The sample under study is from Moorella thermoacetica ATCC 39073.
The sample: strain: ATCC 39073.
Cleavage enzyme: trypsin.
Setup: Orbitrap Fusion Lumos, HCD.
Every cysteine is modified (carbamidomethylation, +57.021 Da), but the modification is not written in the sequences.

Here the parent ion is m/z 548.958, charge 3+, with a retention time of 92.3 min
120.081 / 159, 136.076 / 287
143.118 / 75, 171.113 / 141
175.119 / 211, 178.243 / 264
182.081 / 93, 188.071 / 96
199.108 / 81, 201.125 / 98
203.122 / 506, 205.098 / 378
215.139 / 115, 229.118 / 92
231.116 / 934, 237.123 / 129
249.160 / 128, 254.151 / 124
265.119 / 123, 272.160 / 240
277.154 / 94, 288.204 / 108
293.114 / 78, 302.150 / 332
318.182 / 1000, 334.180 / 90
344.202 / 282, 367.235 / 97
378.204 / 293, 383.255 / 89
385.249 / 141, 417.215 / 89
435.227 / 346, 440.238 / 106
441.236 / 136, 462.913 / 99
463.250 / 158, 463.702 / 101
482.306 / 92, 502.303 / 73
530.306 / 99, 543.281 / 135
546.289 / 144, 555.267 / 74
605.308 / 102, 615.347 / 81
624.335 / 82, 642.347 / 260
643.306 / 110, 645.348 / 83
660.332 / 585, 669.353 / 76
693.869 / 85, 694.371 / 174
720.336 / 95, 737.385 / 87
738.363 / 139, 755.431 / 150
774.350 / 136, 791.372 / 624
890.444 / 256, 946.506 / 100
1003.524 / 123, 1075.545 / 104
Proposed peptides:
1. TAIQEVLVMNEELR [very high]
Calculated monoisotopic mass: 1643.8553 Da
Intensity explained: 27%
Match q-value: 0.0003
Measured neutral mass: 1643.852 Da
Peak labels: y1 175.119; y2 288.204; int(LVM) 344.202; b5 543.281; y4 546.289; b6-H2O 624.335; b6 642.347; y5-NH3 643.306; y5 660.332; b7 755.431; y6-NH3 774.350; y6 791.372; y7 890.444; y8 1003.524